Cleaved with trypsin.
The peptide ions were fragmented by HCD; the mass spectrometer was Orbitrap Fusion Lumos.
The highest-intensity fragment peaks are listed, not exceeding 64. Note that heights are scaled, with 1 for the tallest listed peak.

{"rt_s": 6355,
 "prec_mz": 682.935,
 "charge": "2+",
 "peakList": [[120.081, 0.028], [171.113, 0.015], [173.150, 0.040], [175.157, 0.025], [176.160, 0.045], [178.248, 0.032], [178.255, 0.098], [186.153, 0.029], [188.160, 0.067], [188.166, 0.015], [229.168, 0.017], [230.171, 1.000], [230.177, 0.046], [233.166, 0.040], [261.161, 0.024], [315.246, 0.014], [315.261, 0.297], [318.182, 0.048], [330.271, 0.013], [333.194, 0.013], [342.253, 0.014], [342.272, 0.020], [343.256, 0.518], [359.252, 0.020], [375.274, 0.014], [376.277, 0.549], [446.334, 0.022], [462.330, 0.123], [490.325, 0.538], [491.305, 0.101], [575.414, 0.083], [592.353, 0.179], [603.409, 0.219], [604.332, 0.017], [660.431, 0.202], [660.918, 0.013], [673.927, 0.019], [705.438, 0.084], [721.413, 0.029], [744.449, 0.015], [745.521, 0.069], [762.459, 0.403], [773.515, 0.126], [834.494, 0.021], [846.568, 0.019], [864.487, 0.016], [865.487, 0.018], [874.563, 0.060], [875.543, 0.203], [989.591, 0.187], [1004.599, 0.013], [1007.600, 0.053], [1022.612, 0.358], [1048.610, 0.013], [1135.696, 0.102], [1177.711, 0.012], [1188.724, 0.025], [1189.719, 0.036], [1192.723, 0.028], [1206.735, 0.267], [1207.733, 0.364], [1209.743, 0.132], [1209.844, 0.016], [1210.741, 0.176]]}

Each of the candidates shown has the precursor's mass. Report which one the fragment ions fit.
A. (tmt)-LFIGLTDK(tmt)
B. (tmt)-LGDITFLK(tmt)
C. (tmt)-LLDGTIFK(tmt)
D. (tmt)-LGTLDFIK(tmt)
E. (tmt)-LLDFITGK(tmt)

(tmt)-LFIGLTDK(tmt), option A. How many b and y ions match? 14 for A, 4 for B, 4 for C, 4 for D and 4 for E.

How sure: high
Matched peaks: 120.08 (immonium F), 171.11 (int IG), 230.17 (tag ion), 233.17 (int FI-CO), 261.16 (int FI), 315.26 (a1), 318.18 (int FIG), 343.26 (b1), 359.25 (y1-NH3), 376.28 (y1), 462.33 (a2), 490.33 (b2), 491.31 (y2), 575.41 (a3), 592.35 (y3), 603.41 (b3), 660.43 (b4), 673.93 (prec-H2O++), 705.44 (y4), 744.45 (y5-H2O), 745.52 (a5), 762.46 (y5), 773.52 (b5), 846.57 (a6), 874.56 (b6), 875.54 (y6), 989.59 (b7), 1004.60 (y7-H2O), 1022.61 (y7)